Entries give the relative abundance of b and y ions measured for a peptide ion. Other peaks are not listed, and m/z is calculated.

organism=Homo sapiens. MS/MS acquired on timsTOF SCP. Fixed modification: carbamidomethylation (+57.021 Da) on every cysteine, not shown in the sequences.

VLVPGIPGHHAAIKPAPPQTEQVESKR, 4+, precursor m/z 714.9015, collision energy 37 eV
mz=312.228 height=415 assignment=b3
mz=390.246 height=251 assignment=y3
mz=409.281 height=479 assignment=b4
mz=519.289 height=1000 assignment=y4
mz=552.786 height=333 assignment=y9++
mz=618.357 height=281 assignment=y5
mz=649.839 height=421 assignment=y11++
mz=746.416 height=585 assignment=y6
mz=797.931 height=737 assignment=y14++
mz=854.473 height=591 assignment=y15++
mz=875.458 height=374 assignment=y7
mz=1201.617 height=216 assignment=y10

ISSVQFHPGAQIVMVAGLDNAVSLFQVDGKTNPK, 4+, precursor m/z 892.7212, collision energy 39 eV
mz=567.301 height=691 assignment=y10++
mz=682.870 height=708 assignment=b13++
mz=797.924 height=813 assignment=b15++
mz=952.000 height=626 assignment=y18++
mz=986.527 height=634 assignment=y9
mz=987.518 height=1000 assignment=y19++
mz=1102.573 height=805 assignment=y21++
mz=1336.707 height=114 assignment=y26++

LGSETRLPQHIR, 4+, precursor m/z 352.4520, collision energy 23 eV
mz=387.187 height=406 assignment=b4
mz=510.807 height=768 assignment=y8++
mz=575.328 height=1000 assignment=y9++
mz=618.844 height=910 assignment=y10++
mz=644.336 height=478 assignment=b6
mz=650.373 height=290 assignment=y5
mz=763.457 height=368 assignment=y6

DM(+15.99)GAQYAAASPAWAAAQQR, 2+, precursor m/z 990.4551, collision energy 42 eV
mz=303.178 height=507 assignment=y2
mz=320.091 height=622 assignment=b3
mz=391.128 height=550 assignment=b4
mz=431.236 height=1000 assignment=y3
mz=502.273 height=379 assignment=y4
mz=519.187 height=471 assignment=b5
mz=573.310 height=314 assignment=y5
mz=644.347 height=686 assignment=y6
mz=682.250 height=636 assignment=b6
mz=753.287 height=479 assignment=b7
mz=824.324 height=450 assignment=b8
mz=830.427 height=350 assignment=y7
mz=895.361 height=479 assignment=b9
mz=901.464 height=700 assignment=y8
mz=982.393 height=679 assignment=b10
mz=998.517 height=643 assignment=y9
mz=1085.549 height=579 assignment=y10
mz=1156.586 height=464 assignment=y11
mz=1227.623 height=314 assignment=y12
mz=1298.660 height=436 assignment=y13

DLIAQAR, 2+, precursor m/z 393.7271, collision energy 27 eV
mz=229.118 height=197 assignment=b2
mz=246.156 height=150 assignment=y2
mz=342.202 height=171 assignment=b3
mz=374.215 height=330 assignment=y3
mz=445.252 height=876 assignment=y4
mz=541.298 height=150 assignment=b5
mz=558.336 height=1000 assignment=y5
mz=671.420 height=207 assignment=y6

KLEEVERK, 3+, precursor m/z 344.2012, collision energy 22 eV
mz=371.229 height=542 assignment=b3
mz=395.209 height=493 assignment=y6++
mz=432.257 height=604 assignment=y3
mz=451.751 height=1000 assignment=y7++
mz=500.271 height=604 assignment=b4
mz=531.325 height=514 assignment=y4
mz=660.367 height=382 assignment=y5
mz=789.410 height=479 assignment=y6

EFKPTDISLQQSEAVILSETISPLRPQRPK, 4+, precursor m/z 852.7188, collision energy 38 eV
mz=459.732 height=1000 assignment=b8++
mz=625.378 height=454 assignment=y5
mz=644.333 height=739 assignment=b11++
mz=646.893 height=689 assignment=y11++
mz=831.425 height=529 assignment=b7
mz=868.015 height=731 assignment=y15++
mz=953.068 height=824 assignment=y17++
mz=1031.541 height=546 assignment=b9
mz=1159.599 height=504 assignment=b10
mz=1245.706 height=185 assignment=y22++

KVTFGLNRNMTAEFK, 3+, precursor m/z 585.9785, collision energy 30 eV
mz=294.181 height=636 assignment=y2
mz=423.224 height=575 assignment=y3
mz=494.261 height=364 assignment=y4
mz=533.308 height=272 assignment=b5
mz=555.772 height=567 assignment=y9++
mz=581.313 height=552 assignment=b10++
mz=595.309 height=230 assignment=y5
mz=612.314 height=341 assignment=y10++
mz=631.837 height=406 assignment=b11++
mz=640.824 height=318 assignment=y11++
mz=646.392 height=283 assignment=b6
mz=667.356 height=310 assignment=b12++
mz=714.359 height=421 assignment=y12++
mz=726.349 height=283 assignment=y6
mz=731.877 height=598 assignment=b13++
mz=764.882 height=1000 assignment=y13++
mz=805.411 height=360 assignment=b14++
mz=814.417 height=732 assignment=y14++
mz=840.392 height=330 assignment=y7
mz=996.493 height=222 assignment=y8